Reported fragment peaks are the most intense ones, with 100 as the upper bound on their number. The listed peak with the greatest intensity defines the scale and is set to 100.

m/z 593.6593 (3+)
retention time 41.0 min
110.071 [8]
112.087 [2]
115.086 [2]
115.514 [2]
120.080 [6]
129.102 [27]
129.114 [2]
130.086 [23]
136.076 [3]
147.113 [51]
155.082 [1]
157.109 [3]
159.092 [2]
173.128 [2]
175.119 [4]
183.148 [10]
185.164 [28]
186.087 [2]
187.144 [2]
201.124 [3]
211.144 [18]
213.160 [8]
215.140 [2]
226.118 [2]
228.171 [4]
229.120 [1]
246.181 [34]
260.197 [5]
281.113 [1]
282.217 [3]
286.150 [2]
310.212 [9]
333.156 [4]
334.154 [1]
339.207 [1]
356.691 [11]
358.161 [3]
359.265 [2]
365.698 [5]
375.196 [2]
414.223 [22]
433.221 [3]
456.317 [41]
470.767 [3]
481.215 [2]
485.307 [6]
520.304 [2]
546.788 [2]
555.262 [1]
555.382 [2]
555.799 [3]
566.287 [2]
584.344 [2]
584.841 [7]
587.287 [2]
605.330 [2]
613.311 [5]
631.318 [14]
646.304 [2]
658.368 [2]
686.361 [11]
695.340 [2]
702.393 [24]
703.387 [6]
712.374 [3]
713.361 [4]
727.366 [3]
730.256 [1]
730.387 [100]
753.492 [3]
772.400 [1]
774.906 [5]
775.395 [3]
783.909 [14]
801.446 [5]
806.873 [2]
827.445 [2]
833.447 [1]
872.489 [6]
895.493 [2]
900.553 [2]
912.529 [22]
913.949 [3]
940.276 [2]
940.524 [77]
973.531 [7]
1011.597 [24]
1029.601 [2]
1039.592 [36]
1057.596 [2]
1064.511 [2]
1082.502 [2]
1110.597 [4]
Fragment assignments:
y1: 147.113
a2: 185.164
y1-H2O: 129.102
y1-NH3: 130.086
y16²⁺: 783.909
b2: 213.160
H immonium: 110.071
y11: 973.531
y5: 485.307
y10: 872.489
y2: 260.197
y16-H2O²⁺: 774.906
y9: 801.446
y12: 1110.597
y12²⁺: 555.799
y16-NH3²⁺: 775.395
int LDE: 358.161
y15²⁺: 727.366
y12-H2O²⁺: 546.788
int APG: 226.118
y13²⁺: 605.330
y17²⁺: 833.447
Putative peptide: LVLDEVHTASGTAPGALK
Posterior probability: 99%
Modifications: none | Theoretical neutral mass: 1777.9574 Da | Error: -0.8 ppm | Bond coverage: 11 of 17 | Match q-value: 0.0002 | Protein: FAT atypical cadherin 1 (Fat1, A0A1L1SQU7) | Position in protein: 3950-3967 | Observed mass: 1777.956 Da
Probably co-isolated: REFPTVPLVK [z=2] - y2 246.181, b2 286.150, y3 359.265, b3 433.221, y4 456.317, y5 555.382, b5 631.318, b6 730.387, y7 753.492, b7 827.445, y8 900.553, b8 940.524, y9 1029.601, b9 1039.592

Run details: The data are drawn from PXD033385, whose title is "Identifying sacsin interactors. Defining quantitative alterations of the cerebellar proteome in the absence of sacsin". Species in the dataset: Homo sapiens and Mus musculus. Digest: trypsin. The fragments were produced by HCD.